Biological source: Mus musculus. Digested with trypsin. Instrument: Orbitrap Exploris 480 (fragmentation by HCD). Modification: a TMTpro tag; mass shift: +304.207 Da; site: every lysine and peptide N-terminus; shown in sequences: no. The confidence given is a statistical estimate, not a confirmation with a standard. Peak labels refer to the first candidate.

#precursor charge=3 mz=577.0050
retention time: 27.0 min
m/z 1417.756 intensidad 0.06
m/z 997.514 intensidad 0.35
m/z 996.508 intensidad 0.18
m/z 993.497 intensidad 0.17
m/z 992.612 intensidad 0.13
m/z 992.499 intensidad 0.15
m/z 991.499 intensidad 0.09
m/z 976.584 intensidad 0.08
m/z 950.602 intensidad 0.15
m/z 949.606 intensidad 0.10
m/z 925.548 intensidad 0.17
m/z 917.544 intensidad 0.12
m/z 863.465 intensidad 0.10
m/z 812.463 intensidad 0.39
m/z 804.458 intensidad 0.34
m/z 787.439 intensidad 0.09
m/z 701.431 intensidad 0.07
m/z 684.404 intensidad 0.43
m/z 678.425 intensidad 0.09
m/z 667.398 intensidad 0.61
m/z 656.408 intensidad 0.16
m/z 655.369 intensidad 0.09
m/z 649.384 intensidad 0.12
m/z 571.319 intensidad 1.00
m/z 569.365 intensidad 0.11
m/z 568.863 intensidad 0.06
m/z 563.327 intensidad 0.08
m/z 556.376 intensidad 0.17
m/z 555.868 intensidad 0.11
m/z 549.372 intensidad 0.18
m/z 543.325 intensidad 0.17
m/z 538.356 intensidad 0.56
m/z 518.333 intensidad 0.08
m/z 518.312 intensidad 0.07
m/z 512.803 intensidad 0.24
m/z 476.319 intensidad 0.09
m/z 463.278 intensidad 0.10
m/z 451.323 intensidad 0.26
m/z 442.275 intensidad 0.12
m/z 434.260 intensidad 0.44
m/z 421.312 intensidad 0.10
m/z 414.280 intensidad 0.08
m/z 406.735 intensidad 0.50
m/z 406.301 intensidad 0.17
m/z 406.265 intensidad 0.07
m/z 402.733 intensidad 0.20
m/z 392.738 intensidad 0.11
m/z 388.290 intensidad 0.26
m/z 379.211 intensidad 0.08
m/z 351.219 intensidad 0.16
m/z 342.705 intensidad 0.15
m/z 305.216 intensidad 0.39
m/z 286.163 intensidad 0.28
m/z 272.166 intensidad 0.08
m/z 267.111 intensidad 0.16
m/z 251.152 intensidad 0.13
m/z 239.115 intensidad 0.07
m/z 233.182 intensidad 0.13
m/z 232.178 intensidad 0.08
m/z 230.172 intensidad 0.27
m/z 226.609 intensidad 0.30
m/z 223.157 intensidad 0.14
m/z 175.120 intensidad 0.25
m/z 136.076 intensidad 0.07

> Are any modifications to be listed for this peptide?
Modifications to report: none.

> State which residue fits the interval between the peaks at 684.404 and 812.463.
The interval measures 128.059 and matches glutamine (Q), residue mass 128.059.

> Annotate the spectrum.
223.157 is int. HI-CO | 239.115 is int. HE-CO | 251.152 is int. HI | 267.111 is int. HE | 286.163 is b2++ | 305.216 is tag ion | 342.705 is b3++ | 379.211 is int. HIQ | 402.733 is y4++ | 406.265 is a1+ | 406.735 is b4++ | 434.260 is b1+ | 451.323 is y1+ | 463.278 is b5++ | 538.356 is y2+ | 543.325 is a2+ | 571.319 is b2+ | 649.384 is y3-H2O+ | 656.408 is a3+ | 667.398 is y3+ | 684.404 is b3+ | 787.439 is y4-NH3+ | 804.458 is y4+ | 812.463 is b4+ | 917.544 is y5+ | 925.548 is b5+

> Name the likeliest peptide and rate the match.
- EHIQLHESK | 0.99

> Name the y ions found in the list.
y1, y2, y3, y4 and y5.